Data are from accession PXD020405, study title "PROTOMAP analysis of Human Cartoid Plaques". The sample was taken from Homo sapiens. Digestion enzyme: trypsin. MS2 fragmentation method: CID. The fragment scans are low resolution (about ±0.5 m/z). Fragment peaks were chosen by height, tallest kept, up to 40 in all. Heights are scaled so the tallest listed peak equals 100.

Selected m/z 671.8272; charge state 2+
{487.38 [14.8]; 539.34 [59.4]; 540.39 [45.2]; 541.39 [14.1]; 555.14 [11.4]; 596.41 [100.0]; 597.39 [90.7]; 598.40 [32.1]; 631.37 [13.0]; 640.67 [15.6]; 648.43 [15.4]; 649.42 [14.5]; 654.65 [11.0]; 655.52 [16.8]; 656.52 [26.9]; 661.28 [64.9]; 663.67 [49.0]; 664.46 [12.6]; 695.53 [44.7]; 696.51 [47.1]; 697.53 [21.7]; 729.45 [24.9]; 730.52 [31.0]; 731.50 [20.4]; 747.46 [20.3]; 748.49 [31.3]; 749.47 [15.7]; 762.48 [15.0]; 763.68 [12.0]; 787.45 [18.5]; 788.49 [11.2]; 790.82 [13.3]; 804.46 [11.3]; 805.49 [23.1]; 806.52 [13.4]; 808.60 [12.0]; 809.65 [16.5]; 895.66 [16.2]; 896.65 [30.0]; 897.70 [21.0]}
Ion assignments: 539.34 y5; 596.41 y6; 695.53 y7; 808.60 y8; 895.66 y9; 648.43 b7; 747.46 b8; 804.46 b9; 729.45 b8-18
ID: GM(ox)DGASIVGPP(ox)GPR (confidence 0.35)
Observed mass: 1341.640 Da